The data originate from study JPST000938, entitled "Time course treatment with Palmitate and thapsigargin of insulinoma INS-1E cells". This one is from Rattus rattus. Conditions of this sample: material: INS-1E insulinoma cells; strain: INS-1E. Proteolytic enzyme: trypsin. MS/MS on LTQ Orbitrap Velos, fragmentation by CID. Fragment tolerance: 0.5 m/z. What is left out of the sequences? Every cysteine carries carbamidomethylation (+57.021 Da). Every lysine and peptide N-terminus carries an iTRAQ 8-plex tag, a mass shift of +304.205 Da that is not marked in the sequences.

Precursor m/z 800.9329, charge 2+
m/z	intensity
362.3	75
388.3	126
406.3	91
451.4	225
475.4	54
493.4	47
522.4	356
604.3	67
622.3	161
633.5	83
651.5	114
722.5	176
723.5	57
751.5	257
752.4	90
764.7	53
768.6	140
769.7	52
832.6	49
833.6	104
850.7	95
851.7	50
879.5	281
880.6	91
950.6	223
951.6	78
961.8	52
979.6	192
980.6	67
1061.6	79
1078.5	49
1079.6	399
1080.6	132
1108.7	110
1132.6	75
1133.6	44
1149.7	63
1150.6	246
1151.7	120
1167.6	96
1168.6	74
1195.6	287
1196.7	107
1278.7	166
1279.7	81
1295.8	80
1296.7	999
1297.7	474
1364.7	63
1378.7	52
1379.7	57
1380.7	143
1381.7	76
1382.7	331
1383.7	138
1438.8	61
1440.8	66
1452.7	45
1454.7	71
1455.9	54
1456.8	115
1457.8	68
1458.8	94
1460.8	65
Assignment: TSEEQAEAK, 0.99
PTMs: only the fixed ones
Formula: C53[13C]14H113N17[15N]2O25
Theoretical neutral mass: 1599.8565 Da
Matched intensity: 51%
Precursor neutral mass: 1599.851 Da
Identified fragments:
  451.4 y1
  522.4 y2
  651.5 y3
  722.5 y4
  850.7 y5
  979.6 y6
  1108.7 y7
  1195.6 y8
  406.3 b1
  493.4 b2
  622.3 b3
  751.5 b4
  879.5 b5
  950.6 b6
  1079.6 b7
  1150.6 b8
  633.5 y3-H2O
  832.6 y5-H2O
  475.4 b2-H2O
  604.3 b3-H2O
  1061.6 b7-H2O
  1132.6 b8-H2O
  752.4 b4 M+1
  851.7 y5 M+1
  880.6 b5 M+1
  951.6 b6 M+1
  980.6 y6 M+1
  1080.6 b7 M+1
  1151.7 b8 M+1
  1196.7 y8 M+1